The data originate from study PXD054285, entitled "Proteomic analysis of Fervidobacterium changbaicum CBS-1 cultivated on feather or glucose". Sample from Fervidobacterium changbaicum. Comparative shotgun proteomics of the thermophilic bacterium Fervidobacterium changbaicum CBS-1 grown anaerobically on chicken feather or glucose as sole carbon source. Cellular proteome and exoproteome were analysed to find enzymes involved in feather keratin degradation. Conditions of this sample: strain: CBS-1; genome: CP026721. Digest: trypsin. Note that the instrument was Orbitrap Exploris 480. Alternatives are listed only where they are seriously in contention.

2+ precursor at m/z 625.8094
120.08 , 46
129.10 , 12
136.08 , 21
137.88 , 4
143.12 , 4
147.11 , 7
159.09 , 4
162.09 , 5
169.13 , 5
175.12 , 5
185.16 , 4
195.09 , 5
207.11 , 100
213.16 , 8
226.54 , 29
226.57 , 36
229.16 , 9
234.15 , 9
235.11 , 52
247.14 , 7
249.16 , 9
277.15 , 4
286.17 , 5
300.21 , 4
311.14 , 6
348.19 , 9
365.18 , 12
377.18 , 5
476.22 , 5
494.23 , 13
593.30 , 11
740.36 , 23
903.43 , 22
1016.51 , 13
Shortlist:
1) SFLYFVEMSK (prob. 99%)
PTMs: none
Formula: C60H87N11O16S
Calculated mass: 1249.6053 Da
Precursor mass error: -0.8 ppm
Intensity explained: 74%
Cleavages seen: 8 of 9
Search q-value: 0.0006
Precursor neutral mass: 1249.604 Da
Labelled peaks:
y1 147.11
y2 234.15
y3 365.18
y4 494.23
y5 593.30
y6 740.36
y7 903.43
y8 1016.51
b2 235.11
b3 348.19
y1-H2O 129.10
y4-H2O 476.22
a2 207.11
int. FV 247.14
int. LY-CO 249.16
int. LY 277.15
int. YF 311.14
immonium F 120.08
immonium Y 136.08